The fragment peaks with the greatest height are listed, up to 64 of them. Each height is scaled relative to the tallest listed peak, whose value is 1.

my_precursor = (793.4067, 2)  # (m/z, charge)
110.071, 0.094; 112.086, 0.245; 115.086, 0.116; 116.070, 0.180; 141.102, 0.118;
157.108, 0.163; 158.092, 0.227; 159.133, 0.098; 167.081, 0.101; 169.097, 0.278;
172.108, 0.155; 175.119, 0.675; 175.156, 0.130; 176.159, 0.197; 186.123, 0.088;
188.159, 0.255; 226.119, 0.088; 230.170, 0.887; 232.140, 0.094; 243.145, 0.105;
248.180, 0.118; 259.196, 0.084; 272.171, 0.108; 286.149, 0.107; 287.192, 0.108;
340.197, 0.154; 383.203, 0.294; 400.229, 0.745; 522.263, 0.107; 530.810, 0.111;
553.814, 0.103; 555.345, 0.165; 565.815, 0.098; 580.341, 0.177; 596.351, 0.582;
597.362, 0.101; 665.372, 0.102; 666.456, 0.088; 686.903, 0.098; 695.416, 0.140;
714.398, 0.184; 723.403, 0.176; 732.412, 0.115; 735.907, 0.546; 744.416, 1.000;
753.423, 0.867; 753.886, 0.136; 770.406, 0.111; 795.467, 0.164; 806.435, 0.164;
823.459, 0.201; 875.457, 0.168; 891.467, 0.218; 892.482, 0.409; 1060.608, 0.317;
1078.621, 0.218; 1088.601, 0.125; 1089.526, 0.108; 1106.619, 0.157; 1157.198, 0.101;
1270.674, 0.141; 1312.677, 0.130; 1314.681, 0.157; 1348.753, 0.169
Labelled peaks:
y1 +R: 175.119
y2 +G: 232.140
y4 +PA: 400.229
y6 +PV: 596.351
b1 +[TMT6plex]-G: 287.192
b4 +GPR: 597.362
b6 +PE: 823.459
y1-H2O: 157.108
y1-NH3: 158.092
y3-NH3: 286.149
y4-NH3: 383.203
y7-H3PO4: 665.372
y9-H3PO4: 891.467
b4-NH3: 580.341
b6-NH3: 806.435
b7-H3PO4: 892.482
b9-H3PO4: 1088.601
a1: 259.196
a6: 795.467
p-H3PO4++: 744.416
PAG internal: 226.119
imm(R-NH3): 112.086
whole tag: 230.170
Assignment: [TMT6plex]-GGPRPES[Phospho]PVPAGR (prob. 99%)
Mods: a TMT 6/10/11-plex tag on the N-terminus and phosphorylation on S7 | Monoisotopic mass: 1584.7976 Da | Error: +0.8 ppm | Bonds covered: 7 of 12 | Measured neutral mass: 1584.799 Da | Specificity: one end was not made by the enzyme | Order taken from the database: G2-R4, P5-E6, P8-V9, P10-A11

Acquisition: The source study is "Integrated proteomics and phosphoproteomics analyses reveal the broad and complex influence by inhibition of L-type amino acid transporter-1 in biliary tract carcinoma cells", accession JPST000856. Species sampled: Homo sapiens. Sample details: strain: KKU-213; material: biliary tract cancer cells; extract: IMAC phosphopeptide enrichment. The protease used was trypsin. The instrument used was Q Exactive.